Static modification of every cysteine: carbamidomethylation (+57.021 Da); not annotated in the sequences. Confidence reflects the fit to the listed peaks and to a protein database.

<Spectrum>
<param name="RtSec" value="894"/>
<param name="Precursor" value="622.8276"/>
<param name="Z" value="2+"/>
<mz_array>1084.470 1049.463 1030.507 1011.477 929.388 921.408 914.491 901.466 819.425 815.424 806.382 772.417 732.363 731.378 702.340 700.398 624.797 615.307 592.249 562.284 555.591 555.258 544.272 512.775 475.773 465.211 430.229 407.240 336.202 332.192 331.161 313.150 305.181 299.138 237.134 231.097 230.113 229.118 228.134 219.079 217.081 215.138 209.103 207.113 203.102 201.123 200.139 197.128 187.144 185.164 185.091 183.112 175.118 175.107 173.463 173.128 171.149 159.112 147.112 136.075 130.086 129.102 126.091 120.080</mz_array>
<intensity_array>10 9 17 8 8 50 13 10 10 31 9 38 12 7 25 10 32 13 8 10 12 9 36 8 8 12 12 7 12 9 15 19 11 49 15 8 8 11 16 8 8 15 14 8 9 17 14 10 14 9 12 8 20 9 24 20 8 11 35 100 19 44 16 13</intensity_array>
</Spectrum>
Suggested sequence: TTQVLSAPN[+0.9840]GQK
Confidence: highly likely
PTMs: deamidation on N9
Molecular formula: C52H89N15O20
Mass error: -0.1 ppm
Intensity explained: 29%
Measured neutral mass: 1243.641 Da
Order not shown by the fragments: P8-N9, G10-Q11
Peak labels: 129.10 is y(1)-H2O, 130.09 is y(1)-NH3, 147.11 is y(1), 175.11 is a(2), 185.09 is b(2)-H2O, 203.10 is b(2), 313.15 is b(3)-H2O, 331.16 is b(3), 332.19 is y(3), 430.23 is b(4), 512.78 is y(10)-H2O(2+), 544.27 is y(5), 615.31 is y(6), 702.34 is y(7), 815.42 is y(8), 914.49 is y(9)

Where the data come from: Cecal microbial cells incubated anaerobically at 37 °C in 10-fold diluted Gifu medium with 4 g/l inulin or U-13C-inulin; proteins trypsin-digested; label-free DDA LC-MS/MS on Orbitrap Fusion. Cleavage enzyme: trypsin. Precursors were fragmented using HCD; instrument: Orbitrap Fusion.